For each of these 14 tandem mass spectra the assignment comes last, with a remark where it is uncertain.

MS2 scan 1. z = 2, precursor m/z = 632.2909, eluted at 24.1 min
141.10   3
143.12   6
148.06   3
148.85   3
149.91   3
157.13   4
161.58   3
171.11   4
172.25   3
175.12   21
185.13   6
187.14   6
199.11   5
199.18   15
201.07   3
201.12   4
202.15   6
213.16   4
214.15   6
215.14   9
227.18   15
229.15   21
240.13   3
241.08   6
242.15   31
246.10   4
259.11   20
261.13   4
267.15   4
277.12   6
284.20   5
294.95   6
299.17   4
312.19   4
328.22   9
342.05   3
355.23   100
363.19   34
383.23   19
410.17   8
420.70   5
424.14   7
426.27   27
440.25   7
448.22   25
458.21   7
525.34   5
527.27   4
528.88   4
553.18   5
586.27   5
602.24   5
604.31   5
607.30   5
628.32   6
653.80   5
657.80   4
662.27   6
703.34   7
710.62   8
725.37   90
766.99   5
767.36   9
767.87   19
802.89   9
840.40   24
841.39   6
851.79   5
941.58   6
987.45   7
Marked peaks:
- y1, 175.12
- y4, 527.27
- y5, 628.32
- y6, 725.37
- y6²⁺, 363.19
- y7, 840.40
- y7²⁺, 420.70
- b2, 277.12
- b2-H2O, 259.11
- FFD internal, 410.17
Likeliest peptide: (+42.01)-SFFDPTSQHR (99%)

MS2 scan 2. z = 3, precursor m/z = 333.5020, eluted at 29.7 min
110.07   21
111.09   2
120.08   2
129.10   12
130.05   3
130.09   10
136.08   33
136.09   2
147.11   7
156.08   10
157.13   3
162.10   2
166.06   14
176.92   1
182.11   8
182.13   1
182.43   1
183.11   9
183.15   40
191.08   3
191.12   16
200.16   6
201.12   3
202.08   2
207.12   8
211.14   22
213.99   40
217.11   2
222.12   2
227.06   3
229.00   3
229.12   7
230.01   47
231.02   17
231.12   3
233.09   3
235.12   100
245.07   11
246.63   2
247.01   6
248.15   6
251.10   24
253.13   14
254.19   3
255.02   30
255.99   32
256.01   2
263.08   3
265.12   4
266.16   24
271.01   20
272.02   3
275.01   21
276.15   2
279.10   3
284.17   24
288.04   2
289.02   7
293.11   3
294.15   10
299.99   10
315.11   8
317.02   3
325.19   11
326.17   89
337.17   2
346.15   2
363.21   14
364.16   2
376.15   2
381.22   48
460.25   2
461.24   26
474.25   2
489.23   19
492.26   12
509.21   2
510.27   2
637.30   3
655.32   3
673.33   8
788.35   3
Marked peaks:
- y1, 147.11
- y2, 284.17
- y3, 381.22
- y3²⁺, 191.12
- y4, 510.27
- y5, 673.33
- y5²⁺, 337.17
- y6, 788.35
- b2, 211.14
- b3, 326.17
- b4, 489.23
- y1-H2O, 129.10
- y1-NH3, 130.09
- y2-H2O, 266.16
- y3-H2O, 363.21
- y4-H2O, 492.26
- y4-H2O²⁺, 246.63
- y5-H2O, 655.32
- a2, 183.15
- a4, 461.24
- EPH internal, 364.16
- imm. H, 110.07
- imm. Y, 136.08
Likeliest peptide: PLN(+0.98)YEPHK (99%)

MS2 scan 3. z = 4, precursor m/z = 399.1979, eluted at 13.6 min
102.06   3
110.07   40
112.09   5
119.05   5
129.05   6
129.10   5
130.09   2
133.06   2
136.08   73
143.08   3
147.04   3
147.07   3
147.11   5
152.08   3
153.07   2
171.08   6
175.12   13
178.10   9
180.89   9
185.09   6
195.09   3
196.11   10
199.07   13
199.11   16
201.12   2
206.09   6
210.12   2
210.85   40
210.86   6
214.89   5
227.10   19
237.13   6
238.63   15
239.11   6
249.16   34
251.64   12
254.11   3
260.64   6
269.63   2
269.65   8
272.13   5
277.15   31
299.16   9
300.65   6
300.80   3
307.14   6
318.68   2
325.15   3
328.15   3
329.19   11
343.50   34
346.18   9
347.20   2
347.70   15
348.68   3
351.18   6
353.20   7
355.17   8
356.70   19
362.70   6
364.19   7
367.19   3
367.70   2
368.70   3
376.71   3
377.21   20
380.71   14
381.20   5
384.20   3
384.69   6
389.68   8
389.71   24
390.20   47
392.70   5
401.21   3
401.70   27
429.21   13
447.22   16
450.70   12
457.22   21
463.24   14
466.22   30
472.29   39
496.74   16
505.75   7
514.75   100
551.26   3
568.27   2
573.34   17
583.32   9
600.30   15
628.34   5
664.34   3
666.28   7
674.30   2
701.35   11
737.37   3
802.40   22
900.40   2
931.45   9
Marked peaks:
- y1, 147.11
- y3, 463.24
- y4, 600.30
- y4²⁺, 300.65
- y5, 701.35
- y5²⁺, 351.18
- y6, 802.40
- y6²⁺, 401.70
- y7, 931.45
- y7²⁺, 466.22
- y8²⁺, 514.75
- y8³⁺, 343.50
- b2, 277.15
- b3, 364.19
- y1-H2O, 129.10
- y1-NH3, 130.09
- y6-H2O²⁺, 392.70
- y7-H2O²⁺, 457.22
- y8-H2O²⁺, 505.75
- b3-H2O, 346.18
- b4-H2O, 447.22
- a2, 249.16
- TP internal, 199.11
- LS internal, 201.12
- PE internal, 227.10
- TH internal, 239.11
- TPE internal, 328.15
- imm. E, 102.06
- imm. H, 110.07
- imm. R-NH3, 112.09
- imm. Y, 136.08
Likeliest peptide: YLSTTPETTHC(+57.02)RK (99%)

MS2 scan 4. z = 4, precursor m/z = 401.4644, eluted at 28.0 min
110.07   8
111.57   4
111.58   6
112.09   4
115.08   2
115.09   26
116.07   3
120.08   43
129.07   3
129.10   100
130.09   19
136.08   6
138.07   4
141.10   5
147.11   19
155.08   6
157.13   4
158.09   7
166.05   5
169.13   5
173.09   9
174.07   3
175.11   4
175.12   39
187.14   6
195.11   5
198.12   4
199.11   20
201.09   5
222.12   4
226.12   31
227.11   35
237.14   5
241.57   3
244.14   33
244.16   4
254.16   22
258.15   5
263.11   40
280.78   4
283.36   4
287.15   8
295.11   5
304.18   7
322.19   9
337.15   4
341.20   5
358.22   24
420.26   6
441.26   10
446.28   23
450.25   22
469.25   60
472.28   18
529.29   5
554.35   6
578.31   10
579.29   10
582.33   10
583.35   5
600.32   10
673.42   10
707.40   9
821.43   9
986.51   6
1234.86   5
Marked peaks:
- y1, 175.12
- y2, 322.19
- y3, 450.25
- y4, 578.31
- y6, 821.43
- b2, 244.14
- b3, 341.20
- b4, 469.25
- b5, 582.33
- y1-NH3, 158.09
- y2-H2O, 304.18
- b2-NH3, 227.11
- a4, 441.26
- imm. R-NH3, 112.09
- imm. F, 120.08
Likeliest peptide: SRPQLAEN(+0.98)KQQFR (60%); or SRPQLAENKQ(+0.98)QFR (35%)
The peaks do not settle the modification site.

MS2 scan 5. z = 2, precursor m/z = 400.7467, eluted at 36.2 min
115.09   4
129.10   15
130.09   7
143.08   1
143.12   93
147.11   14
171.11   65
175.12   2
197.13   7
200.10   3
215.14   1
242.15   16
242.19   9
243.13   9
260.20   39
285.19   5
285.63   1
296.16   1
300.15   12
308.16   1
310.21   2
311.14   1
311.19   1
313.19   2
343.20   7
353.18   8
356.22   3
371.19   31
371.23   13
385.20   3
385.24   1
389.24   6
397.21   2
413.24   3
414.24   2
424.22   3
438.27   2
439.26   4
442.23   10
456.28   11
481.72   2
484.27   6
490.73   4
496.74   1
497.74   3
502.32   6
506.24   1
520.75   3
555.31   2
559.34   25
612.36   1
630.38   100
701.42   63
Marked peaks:
- y1, 147.11
- y2, 260.20
- y3, 389.24
- y4, 502.32
- y5, 559.34
- y6, 630.38
- y7, 701.42
- b2, 171.11
- b3, 242.15
- y1-H2O, 129.10
- y1-NH3, 130.09
- y2-H2O, 242.19
- y3-H2O, 371.23
- a2, 143.12
- AA-CO internal, 115.09
- AA internal, 143.08
- AAG internal, 200.10
- LQ(+0.98)-CO internal, 215.14
- LQ(+0.98) internal, 243.13
- GLQ(+0.98) internal, 300.15
- AAGL internal, 313.19
- LQ(+0.98)I internal, 356.22
- AGLQ(+0.98) internal, 371.19
- GLQ(+0.98)I internal, 413.24
Likeliest peptide: VAAGLQ(+0.98)IK (99%)

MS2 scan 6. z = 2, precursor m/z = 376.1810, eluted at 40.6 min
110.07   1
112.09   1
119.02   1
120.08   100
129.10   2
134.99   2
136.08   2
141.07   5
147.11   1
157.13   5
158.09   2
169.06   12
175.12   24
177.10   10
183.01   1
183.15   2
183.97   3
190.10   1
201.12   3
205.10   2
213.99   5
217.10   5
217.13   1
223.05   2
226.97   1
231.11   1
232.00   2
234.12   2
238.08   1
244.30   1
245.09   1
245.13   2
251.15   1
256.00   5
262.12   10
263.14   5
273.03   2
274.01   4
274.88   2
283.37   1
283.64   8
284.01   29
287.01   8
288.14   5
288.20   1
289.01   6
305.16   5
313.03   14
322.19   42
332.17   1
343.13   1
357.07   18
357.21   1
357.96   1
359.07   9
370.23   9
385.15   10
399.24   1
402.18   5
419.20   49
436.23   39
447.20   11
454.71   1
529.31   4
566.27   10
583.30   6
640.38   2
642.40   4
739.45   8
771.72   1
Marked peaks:
- y1, 175.12
- y2, 322.19
- y3, 436.23
- y4, 583.30
- b2, 169.06
- y1-NH3, 158.09
- y2-NH3, 305.16
- y3-NH3, 419.20
- y4-NH3, 566.27
- y4-NH3²⁺, 283.64
- a2, 141.07
- a3, 288.14
- GF-CO internal, 177.10
- GF internal, 205.10
- FN-CO internal, 234.12
- FN internal, 262.12
- imm. R-NH3, 112.09
- imm. F, 120.08
Likeliest peptide: (-17.03)-QGFNFR (95%)

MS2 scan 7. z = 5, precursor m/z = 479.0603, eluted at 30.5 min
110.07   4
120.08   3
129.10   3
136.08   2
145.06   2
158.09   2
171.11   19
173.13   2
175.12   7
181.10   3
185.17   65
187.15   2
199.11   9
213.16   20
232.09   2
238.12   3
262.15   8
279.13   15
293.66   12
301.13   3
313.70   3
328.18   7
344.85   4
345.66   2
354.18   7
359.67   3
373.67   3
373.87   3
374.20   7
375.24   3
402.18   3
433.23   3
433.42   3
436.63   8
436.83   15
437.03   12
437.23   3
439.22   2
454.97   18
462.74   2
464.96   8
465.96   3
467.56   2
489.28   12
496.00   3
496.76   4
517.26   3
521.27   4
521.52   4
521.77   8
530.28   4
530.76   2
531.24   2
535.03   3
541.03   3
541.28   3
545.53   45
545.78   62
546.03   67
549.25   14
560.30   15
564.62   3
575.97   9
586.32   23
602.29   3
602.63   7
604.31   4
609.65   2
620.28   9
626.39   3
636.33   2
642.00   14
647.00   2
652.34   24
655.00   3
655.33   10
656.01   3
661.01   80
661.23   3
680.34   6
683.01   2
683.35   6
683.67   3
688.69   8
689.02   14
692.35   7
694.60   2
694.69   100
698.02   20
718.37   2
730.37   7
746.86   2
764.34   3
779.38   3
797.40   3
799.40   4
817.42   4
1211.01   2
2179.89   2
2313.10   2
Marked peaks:
- y1, 175.12
- y2, 262.15
- y3, 375.24
- y4, 489.28
- y5, 604.31
- y9²⁺, 560.30
- y9³⁺, 373.87
- y11²⁺, 652.34
- y13³⁺, 530.28
- y14³⁺, 575.97
- y15³⁺, 609.65
- y16³⁺, 642.00
- y17³⁺, 661.01
- y18³⁺, 694.69
- y19⁵⁺, 436.63
- b2, 213.16
- y1-NH3, 158.09
- a2, 185.17
- RYDN internal, 549.25
- PTHREP internal, 718.37
- imm. H, 110.07
- imm. Y, 136.08
- y19⁵⁺ 13C, 436.83
- y19⁵⁺ 13C2, 437.03
- y19⁵⁺ 13C3, 437.23
Likeliest peptide: LVPTGPTHREPSPVRYDNLSR (99%)

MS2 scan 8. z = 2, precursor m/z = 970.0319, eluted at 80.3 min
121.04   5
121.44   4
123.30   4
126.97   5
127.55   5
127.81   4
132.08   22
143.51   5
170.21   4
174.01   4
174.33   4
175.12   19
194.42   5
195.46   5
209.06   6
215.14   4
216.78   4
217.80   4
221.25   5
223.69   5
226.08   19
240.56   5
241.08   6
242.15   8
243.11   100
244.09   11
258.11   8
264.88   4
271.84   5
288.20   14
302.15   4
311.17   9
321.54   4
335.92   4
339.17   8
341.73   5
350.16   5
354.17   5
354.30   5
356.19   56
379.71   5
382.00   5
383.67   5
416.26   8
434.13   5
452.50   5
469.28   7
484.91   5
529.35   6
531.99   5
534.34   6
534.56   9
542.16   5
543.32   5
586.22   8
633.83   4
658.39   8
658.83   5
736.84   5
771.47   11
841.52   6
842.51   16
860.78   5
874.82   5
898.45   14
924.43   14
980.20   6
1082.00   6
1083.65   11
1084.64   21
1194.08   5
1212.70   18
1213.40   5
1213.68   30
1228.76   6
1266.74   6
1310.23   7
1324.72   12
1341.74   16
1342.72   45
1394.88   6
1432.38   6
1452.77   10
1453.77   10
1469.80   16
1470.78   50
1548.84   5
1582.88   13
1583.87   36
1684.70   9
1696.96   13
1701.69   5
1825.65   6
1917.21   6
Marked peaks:
- y1, 175.12
- y2, 288.20
- y3, 416.26
- y4, 529.35
- y5, 658.39
- y6, 771.47
- y7, 842.51
- y9, 1084.64
- y10, 1213.68
- y11, 1342.72
- y12, 1470.78
- y13, 1583.87
- y14, 1696.96
- b2, 243.11
- b3, 356.19
- b4, 469.28
- y11-H2O, 1324.72
- y12-H2O, 1452.77
- y12-NH3, 1453.77
- b2-NH3, 226.08
- b3-NH3, 339.17
- QL internal, 242.15
- QE internal, 258.11
Likeliest peptide: NQLLQEELEALQ(+0.98)LQLR (98%)

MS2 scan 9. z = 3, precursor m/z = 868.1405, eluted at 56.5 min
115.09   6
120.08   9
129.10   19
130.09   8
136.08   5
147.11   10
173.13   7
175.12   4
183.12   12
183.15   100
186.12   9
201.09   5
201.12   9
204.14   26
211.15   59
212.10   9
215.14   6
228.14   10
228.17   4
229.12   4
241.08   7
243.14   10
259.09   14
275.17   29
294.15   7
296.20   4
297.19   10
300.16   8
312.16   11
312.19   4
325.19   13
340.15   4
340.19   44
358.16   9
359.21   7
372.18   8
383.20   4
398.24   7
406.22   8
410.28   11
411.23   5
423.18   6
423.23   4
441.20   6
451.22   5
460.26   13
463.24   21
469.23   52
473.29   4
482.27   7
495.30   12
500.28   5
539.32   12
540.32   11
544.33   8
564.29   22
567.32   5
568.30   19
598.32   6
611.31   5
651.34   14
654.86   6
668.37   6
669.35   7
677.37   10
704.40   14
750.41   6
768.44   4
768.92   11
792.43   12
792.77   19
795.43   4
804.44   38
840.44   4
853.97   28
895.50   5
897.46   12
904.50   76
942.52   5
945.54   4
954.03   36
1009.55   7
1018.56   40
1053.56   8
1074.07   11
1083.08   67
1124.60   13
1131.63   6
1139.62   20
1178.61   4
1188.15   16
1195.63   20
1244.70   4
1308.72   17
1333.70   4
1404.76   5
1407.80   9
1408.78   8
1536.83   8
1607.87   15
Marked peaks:
- y1, 147.11
- y2, 204.14
- y3, 275.17
- y4, 406.22
- y5, 463.24
- y6, 564.29
- y7, 677.37
- y8, 840.44
- y9, 897.46
- y10, 1053.56
- y11, 1124.60
- y12²⁺, 598.32
- y13, 1308.72
- y13²⁺, 654.86
- y14²⁺, 704.40
- y15, 1536.83
- y15²⁺, 768.92
- y16, 1607.87
- y16²⁺, 804.44
- y17²⁺, 853.97
- y18²⁺, 904.50
- y19²⁺, 954.03
- y20²⁺, 1018.56
- y21²⁺, 1083.08
- y22²⁺, 1139.62
- y23²⁺, 1188.15
- y23³⁺, 792.43
- b3, 228.14
- b4, 325.19
- b6, 567.32
- b8, 795.43
- b12, 1195.63
- y1-H2O, 129.10
- y1-NH3, 130.09
- y2-H2O, 186.12
- y12-NH3, 1178.61
- y18-H2O²⁺, 895.50
- y20-H2O²⁺, 1009.55
- y21-H2O²⁺, 1074.07
- a4, 297.19
- a6, 539.32
- VT-CO internal, 173.13
- VT-H2O internal, 183.12
- LP-CO internal, 183.15
- AE internal, 201.09
- VT internal, 201.12
- LP internal, 211.15
- LT internal, 215.14
- EV internal, 229.12
- EE-H2O internal, 241.08
- LE internal, 243.14
- EE internal, 259.09
- VAE internal, 300.16
- EEV-H2O internal, 340.15
- PLE internal, 340.19
- EEV internal, 358.16
- LEE internal, 372.18
- PLEE internal, 469.23
- PLEEV internal, 568.30
- PLEEVT internal, 669.35
- imm. Y, 136.08
- y23³⁺ 13C, 792.77
Likeliest peptide: GGLPLEEVTVAEVLAARGYLTGMAGK (99%)

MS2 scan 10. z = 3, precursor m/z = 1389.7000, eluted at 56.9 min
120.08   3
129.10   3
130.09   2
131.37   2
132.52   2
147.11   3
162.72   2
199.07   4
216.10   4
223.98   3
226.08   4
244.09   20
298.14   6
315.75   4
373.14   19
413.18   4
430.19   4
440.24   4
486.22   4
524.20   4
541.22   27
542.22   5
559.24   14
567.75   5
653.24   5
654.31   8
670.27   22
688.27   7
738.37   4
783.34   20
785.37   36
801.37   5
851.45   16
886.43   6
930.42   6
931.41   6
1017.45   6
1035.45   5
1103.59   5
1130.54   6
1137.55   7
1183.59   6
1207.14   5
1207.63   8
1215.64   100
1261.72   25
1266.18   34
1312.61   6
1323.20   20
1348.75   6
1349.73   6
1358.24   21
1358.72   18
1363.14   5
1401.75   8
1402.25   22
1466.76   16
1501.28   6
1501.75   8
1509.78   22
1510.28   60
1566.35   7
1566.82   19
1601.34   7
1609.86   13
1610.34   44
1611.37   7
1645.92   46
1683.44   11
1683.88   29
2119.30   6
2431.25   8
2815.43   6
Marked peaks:
- y1, 147.11
- y6, 738.37
- y7, 851.45
- y11, 1261.72
- y12, 1348.75
- y15, 1645.92
- y20²⁺, 1103.59
- y23, 2431.25
- y25²⁺, 1323.20
- y26²⁺, 1358.72
- y27²⁺, 1402.25
- y28²⁺, 1466.76
- y29²⁺, 1510.28
- y30²⁺, 1566.82
- y31²⁺, 1610.34
- y32²⁺, 1683.88
- b4, 430.19
- b5, 559.24
- b6, 688.27
- b7, 801.37
- b9, 1035.45
- y1-H2O, 129.10
- y1-NH3, 130.09
- y23-H2O²⁺, 1207.14
- y23-NH3²⁺, 1207.63
- y26-H2O²⁺, 1349.73
- y29-H2O²⁺, 1501.28
- y29-NH3²⁺, 1501.75
- y31-H2O²⁺, 1601.34
- b2-H2O, 199.07
- b3-H2O, 298.14
- b5-H2O, 541.22
- b5-NH3, 542.22
- b6-H2O, 670.27
- b7-H2O, 783.34
- b8-H2O, 930.42
- b8-NH3, 931.41
- b9-H2O, 1017.45
- b10-H2O, 1130.54
- NE-CO internal, 216.10
- NE-H2O internal, 226.08
- NE internal, 244.09
- NEE internal, 373.14
- NEEL internal, 486.22
- imm. F, 120.08
Likeliest peptide: ESVNEELFSLSESALTPGAEN(+0.98)TSKPSLSPTLVLNNSYLK (95%)

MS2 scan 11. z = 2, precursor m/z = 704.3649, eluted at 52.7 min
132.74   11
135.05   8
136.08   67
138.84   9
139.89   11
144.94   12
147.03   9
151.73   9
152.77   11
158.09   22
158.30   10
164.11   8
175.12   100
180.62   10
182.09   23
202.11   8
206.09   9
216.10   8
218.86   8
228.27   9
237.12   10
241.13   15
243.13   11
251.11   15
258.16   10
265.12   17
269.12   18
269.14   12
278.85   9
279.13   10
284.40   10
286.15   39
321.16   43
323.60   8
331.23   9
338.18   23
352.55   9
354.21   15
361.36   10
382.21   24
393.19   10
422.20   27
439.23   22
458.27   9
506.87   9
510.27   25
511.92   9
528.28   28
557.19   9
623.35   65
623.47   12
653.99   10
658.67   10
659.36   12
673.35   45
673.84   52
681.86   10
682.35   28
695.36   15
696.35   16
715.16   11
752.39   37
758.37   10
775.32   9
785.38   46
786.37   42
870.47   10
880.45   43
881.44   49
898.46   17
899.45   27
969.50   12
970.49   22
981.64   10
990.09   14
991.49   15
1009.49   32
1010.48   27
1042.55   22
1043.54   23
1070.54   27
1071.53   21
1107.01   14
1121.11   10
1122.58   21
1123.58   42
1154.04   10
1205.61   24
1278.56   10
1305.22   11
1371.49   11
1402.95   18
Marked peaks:
- y1, 175.12
- y2, 338.18
- y3, 439.23
- y4, 510.27
- y5, 623.35
- y6, 752.39
- y7, 880.45
- y8, 1009.49
- y9, 1122.58
- b2, 286.15
- b4, 528.28
- b6, 785.38
- b6²⁺, 393.19
- b7, 898.46
- b8, 969.50
- b9, 1070.54
- y1-NH3, 158.09
- y2-NH3, 321.16
- y3-NH3, 422.20
- y8-H2O, 991.49
- b2-NH3, 269.12
- b3-NH3, 382.21
- b7-NH3, 881.44
- a2, 258.16
- a7, 870.47
- a9, 1042.55
- precursor-H2O²⁺, 695.36
- TY-CO internal, 237.12
- LE internal, 243.13
- TY internal, 265.12
- imm. Y, 136.08
Likeliest peptide: (+42.01)-SRLEQEIATYR (99%)

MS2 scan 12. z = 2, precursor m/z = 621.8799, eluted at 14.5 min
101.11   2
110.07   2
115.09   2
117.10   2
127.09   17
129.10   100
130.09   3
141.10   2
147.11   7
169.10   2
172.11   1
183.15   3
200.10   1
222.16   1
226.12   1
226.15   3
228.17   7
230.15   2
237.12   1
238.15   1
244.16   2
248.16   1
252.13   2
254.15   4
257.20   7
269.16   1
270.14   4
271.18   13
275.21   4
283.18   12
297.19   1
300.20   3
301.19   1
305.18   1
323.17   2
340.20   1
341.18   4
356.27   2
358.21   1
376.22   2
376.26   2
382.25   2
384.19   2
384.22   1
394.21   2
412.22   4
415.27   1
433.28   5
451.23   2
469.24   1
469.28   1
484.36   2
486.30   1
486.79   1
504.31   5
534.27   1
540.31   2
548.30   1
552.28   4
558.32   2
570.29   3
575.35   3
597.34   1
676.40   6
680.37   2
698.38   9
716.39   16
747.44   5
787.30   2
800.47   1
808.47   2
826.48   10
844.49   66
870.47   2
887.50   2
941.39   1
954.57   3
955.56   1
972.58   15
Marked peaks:
- y1, 147.11
- y2, 248.16
- y3, 305.18
- y4, 376.22
- y6, 548.30
- y8, 716.39
- y9, 844.49
- y10, 972.58
- y10²⁺, 486.79
- b1, 172.11
- b2, 271.18
- y1-H2O, 129.10
- y1-NH3, 130.09
- y2-H2O, 230.15
- y4-H2O, 358.21
- y8-H2O, 698.38
- y9-H2O, 826.48
- y10-H2O, 954.57
- y10-NH3, 955.56
- b2-NH3, 254.15
- b3-NH3, 382.25
- b11-NH3²⁺, 540.31
- AAG internal, 200.10
- PAT-H2O internal, 252.13
- PAT internal, 270.14
- KPA internal, 297.19
- PATA internal, 341.18
- VKK internal, 356.27
- PATAA internal, 412.22
- PATAAG internal, 469.24
- imm. K, 101.11
Likeliest peptide: (+43.01)-KVKKPATAAGTK (98%)

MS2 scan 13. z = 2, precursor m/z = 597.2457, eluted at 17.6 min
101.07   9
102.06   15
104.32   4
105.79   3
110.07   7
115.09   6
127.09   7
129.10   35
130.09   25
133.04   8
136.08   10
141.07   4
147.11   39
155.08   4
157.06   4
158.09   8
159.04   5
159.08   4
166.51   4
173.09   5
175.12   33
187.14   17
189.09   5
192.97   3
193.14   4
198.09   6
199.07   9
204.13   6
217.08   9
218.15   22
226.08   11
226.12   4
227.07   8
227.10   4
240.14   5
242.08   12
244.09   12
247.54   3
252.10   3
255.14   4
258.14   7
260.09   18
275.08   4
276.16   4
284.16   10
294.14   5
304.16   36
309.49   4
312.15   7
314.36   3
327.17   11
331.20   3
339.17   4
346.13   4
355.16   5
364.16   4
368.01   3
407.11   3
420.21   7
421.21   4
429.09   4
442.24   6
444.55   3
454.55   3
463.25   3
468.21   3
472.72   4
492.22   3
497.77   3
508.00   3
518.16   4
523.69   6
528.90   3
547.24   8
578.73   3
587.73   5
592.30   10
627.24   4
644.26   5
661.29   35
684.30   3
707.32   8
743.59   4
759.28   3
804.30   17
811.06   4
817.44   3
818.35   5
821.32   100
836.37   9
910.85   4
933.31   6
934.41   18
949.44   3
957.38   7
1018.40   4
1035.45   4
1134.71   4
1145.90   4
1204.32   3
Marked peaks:
- y1, 175.12
- y2, 304.16
- y4, 547.24
- y5, 661.29
- y6, 821.32
- y7, 934.41
- y8, 1035.45
- b1, 159.04
- b2, 260.09
- y1-NH3, 158.09
- y5-NH3, 644.26
- y6-NH3, 804.30
- b2-H2O, 242.08
- b3-H2O, 355.16
- C(+57.02)NQD internal, 518.16
- imm. Q, 101.07
- imm. E, 102.06
- imm. C(cam), 133.04
Likeliest peptide: (+43.01)-DTIC(+57.02)NQDER (99%)

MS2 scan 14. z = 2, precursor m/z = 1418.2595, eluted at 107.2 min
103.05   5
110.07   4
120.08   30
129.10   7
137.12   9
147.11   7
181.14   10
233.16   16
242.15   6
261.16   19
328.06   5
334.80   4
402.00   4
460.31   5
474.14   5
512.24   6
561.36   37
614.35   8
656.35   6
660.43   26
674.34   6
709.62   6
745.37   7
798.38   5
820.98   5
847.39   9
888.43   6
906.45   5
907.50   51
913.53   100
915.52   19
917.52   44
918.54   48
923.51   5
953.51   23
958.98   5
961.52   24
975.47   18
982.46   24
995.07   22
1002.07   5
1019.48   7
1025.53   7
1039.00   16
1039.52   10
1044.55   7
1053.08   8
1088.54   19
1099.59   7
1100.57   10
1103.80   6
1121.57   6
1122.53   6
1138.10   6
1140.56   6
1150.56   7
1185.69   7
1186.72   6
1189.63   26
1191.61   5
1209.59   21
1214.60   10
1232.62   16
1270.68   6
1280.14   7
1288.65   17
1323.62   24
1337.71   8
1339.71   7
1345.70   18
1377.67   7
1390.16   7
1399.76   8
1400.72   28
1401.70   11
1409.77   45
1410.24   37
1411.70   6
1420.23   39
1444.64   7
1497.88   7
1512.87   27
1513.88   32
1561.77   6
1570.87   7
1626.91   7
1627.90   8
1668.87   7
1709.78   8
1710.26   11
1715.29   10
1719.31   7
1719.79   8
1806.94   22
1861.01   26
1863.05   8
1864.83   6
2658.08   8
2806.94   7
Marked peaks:
- y1, 147.11
- y4, 460.31
- y5, 561.36
- y6, 660.43
- y15, 1512.87
- y16, 1626.91
- y18, 1861.01
- y19²⁺, 995.07
- b2, 261.16
- b7, 847.39
- b8, 975.47
- b10, 1209.59
- b11, 1323.62
- b18²⁺, 982.46
- b19²⁺, 1039.00
- b20²⁺, 1088.54
- b21²⁺, 1138.10
- b24²⁺, 1288.65
- y1-H2O, 129.10
- b24-NH3²⁺, 1280.14
- a2, 233.16
- precursor-NH3²⁺, 1409.77
- GAI internal, 242.15
- NEDD internal, 474.14
- imm. H, 110.07
- imm. F, 120.08
- y16 13C, 1627.90
Likeliest peptide: LFLNEDDKPHNPMVNAGAIVVTSLIK (90%)

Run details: Sample source (organism): Homo sapiens. enzyme=trypsin. Precursor fragmentation: HCD.